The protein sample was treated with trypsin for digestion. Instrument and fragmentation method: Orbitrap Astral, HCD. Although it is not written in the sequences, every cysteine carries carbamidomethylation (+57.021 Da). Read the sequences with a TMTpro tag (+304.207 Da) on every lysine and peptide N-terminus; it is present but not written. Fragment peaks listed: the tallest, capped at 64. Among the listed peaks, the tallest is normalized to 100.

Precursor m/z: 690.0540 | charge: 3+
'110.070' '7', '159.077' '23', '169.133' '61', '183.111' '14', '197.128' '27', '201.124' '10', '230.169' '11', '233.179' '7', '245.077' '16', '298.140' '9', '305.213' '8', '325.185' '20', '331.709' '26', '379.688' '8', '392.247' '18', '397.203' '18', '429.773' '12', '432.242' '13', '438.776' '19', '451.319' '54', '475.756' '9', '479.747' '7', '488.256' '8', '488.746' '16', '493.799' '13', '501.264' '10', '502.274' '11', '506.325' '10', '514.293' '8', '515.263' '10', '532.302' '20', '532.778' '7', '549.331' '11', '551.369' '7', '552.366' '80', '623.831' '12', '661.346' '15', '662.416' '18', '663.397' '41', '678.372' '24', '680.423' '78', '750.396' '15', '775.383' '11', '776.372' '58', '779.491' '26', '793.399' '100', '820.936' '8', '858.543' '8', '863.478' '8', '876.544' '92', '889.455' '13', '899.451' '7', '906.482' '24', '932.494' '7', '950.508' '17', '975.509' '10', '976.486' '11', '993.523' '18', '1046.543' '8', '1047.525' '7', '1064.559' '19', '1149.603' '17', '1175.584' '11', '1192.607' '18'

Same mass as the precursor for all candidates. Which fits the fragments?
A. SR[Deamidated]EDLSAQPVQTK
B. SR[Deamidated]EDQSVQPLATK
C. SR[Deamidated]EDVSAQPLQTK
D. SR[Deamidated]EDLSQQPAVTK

Choice A, SR[Deamidated]EDLSAQPVQTK.

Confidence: 90%
Fragment assignments: 159.077 -> int(SA); 169.133 -> int(PV-CO); 183.111 -> int(LS-H2O); 197.128 -> int(PV); 201.124 -> int(LS); 245.077 -> int(ED); 305.213 -> intact tag; 325.185 -> int(QPV); 331.709 -> y3-H2O++; 392.247 -> b1+; 397.203 -> b4++; 429.773 -> y5-H2O++; 438.776 -> y5++; 451.319 -> y1+; 488.256 -> b6-H2O++; 488.746 -> b6-NH3++; 493.799 -> y6-H2O++; 532.302 -> b2-NH3+; 532.778 -> b7++; 549.331 -> b2+; 552.366 -> y2+; 661.346 -> b3-NH3+; 662.416 -> y3-H2O+; 663.397 -> y3-NH3+; 678.372 -> b3+; 680.423 -> y3+; 775.383 -> b4-H2O+; 776.372 -> b4-NH3+; 779.491 -> y4+; 793.399 -> b4+; 858.543 -> y5-H2O+; 876.544 -> y5+; 889.455 -> b5-NH3+; 906.482 -> b5+; 975.509 -> b6-H2O+; 976.486 -> b6-NH3+; 993.523 -> b6+; 1046.543 -> b7-H2O+; 1047.525 -> b7-NH3+; 1064.559 -> b7+; 1175.584 -> b8-NH3+; 1192.607 -> b8+